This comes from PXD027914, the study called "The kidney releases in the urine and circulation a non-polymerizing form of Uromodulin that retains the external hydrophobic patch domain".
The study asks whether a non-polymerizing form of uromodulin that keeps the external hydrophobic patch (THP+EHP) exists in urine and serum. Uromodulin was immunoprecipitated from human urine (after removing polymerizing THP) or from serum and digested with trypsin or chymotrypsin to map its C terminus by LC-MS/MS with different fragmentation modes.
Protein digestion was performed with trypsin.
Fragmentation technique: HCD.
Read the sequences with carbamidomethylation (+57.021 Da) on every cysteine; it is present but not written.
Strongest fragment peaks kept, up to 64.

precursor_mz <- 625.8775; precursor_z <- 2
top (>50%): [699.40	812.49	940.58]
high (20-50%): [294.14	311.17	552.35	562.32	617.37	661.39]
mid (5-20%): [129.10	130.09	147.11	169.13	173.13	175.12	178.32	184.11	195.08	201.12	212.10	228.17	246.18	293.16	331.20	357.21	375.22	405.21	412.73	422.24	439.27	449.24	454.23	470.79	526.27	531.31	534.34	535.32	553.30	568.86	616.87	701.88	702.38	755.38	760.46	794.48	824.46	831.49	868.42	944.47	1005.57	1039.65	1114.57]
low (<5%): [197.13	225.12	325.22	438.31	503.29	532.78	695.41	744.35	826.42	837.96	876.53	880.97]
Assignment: NPVKLPAGVEVK
Confidence: high
Not ruled out: -
Explained intensity: 72%; Cleavages seen: 9 of 11; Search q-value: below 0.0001; Order taken from the database: P6-A7, G8-V9
Peak assignments: {"y1 +K": 147.11, "y2 +V": 246.18, "y3 +E": 375.22, "y5 +GV": 531.31, "y7 +PA": 699.40, "y8 +L": 812.49, "y9 +K": 940.58, "y9^2+": 470.79, "y10 +V": 1039.65, "y11^2+ +P": 568.86, "b2 +NP": 212.10, "b3 +V": 311.17, "b4 +K": 439.27, "b5 +L": 552.35, "b9": 876.53, "b10 +E": 1005.57, "b10^2+": 503.29, "y1-H2O": 129.10, "y1-NH3": 130.09, "y2-H2O": 228.17, "y3-H2O": 357.21, "y8-H2O": 794.48, "b2-NH3": 195.08, "b3-H2O": 293.16, "b3-NH3": 294.14, "b4-NH3": 422.24, "b5-H2O": 534.34, "b5-NH3": 535.32, "a2": 184.11, "parent-H2O^2+": 616.87, "parent-NH3^2+": 617.37, "internal PV-CO": 169.13, "internal PV": 197.13, "internal PVK": 325.22, "internal PVKL": 438.31, "internal PAGVE": 454.23, "internal PAGVEV": 553.30}